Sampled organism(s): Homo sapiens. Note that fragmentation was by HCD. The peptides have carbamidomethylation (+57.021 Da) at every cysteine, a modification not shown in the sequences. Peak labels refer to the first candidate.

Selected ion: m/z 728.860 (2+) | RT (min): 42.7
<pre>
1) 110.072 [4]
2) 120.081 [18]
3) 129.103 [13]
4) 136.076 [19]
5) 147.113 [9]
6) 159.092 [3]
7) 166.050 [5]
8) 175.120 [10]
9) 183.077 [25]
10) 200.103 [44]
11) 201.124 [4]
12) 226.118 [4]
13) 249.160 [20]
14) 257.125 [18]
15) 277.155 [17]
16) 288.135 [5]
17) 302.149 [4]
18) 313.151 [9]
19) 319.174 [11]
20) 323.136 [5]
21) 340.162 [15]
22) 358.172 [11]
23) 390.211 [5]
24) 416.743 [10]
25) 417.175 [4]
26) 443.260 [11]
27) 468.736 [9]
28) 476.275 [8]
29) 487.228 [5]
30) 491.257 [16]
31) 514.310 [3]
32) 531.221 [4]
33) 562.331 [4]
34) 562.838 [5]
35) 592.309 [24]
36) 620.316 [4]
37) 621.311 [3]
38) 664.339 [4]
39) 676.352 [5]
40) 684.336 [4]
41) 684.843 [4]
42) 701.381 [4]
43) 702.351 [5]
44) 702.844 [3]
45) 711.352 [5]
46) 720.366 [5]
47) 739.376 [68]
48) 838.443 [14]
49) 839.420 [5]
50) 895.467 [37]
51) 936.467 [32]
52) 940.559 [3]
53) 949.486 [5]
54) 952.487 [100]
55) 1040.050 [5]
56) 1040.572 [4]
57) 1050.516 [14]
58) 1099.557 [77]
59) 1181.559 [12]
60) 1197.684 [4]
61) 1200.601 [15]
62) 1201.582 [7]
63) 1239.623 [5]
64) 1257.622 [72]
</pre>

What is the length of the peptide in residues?
Residues: 15.

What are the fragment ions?
y1	175.12
y3	319.17
y4	390.21
y5	491.26
y6	592.31
y7	739.38
y8	838.44
y9	895.47
y10	952.49
y11	1099.56
y12	1200.60
y13	1257.62
b2	200.10
b3	257.13
b4	358.17
y3-NH3	302.15
y13-H2O	1239.62
y13-H2O^2	620.32
y14-H2O^2	684.34
b2-NH3	183.08
b4-H2O	340.16
b5-H2O	487.23
imm F	120.08
y14-H2O^2+i	684.84

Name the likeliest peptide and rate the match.
AQGTFGGVFTTAGSR
Reliability: fairly high, 90%